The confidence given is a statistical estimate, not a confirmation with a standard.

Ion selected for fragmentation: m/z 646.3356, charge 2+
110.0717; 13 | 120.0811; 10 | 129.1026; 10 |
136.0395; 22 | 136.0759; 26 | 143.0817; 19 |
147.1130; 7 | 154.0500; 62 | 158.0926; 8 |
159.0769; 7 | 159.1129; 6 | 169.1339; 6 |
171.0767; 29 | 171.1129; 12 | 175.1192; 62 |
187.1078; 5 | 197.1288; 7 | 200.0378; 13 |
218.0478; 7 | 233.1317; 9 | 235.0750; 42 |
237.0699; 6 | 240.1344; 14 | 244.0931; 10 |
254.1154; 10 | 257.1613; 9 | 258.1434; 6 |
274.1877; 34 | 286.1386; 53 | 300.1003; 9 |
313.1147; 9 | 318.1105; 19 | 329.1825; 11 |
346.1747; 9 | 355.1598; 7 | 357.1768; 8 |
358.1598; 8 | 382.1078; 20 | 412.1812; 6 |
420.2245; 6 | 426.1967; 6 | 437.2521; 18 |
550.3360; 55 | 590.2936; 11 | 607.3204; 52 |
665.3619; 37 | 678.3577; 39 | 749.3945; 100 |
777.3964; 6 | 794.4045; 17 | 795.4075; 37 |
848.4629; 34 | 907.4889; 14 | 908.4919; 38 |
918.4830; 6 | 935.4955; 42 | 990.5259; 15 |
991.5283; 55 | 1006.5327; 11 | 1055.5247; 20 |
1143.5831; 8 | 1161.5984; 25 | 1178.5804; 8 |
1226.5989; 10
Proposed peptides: {"LGDASVAAPFTSR": "high"}
Formula: C56H90N16O19 | Monoisotopic mass: 1290.6568 Da | Precursor error: -0.1 ppm | Explained intensity: 39% | Observed mass: 1290.657 Da | Order taken from the database: P9-S12
Explained peaks:
749.3945,y7
175.1192,y1
286.1386,b3
607.3204,y5
935.4955,y9
678.3577,y6
848.4629,y8
240.1344,AAP internal
171.1129,b2
329.1825,a4
590.2936,y5-NH3
1006.5327,y10
120.0811,imm(F)
244.0931,GDA internal
346.1747,y3-NH3
357.1768,b4
158.0926,y1-NH3
1178.5804,y12
258.1434,a3
426.1967,b5-H2O

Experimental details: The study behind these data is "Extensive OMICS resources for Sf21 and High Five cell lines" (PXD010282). The study covers Spodoptera frugiperda and Trichoplusia ni. Conditions of this sample: strain: Sf21; material: cells; extract: tryptic peptides, high pH reversed-phase prefractionated; method: MaxQuant Andromeda peak list, HCD FTMS. Proteolysis was carried out with trypsin. Where isotope peaks gave a fragment's charge, it was converted to its singly charged m/z.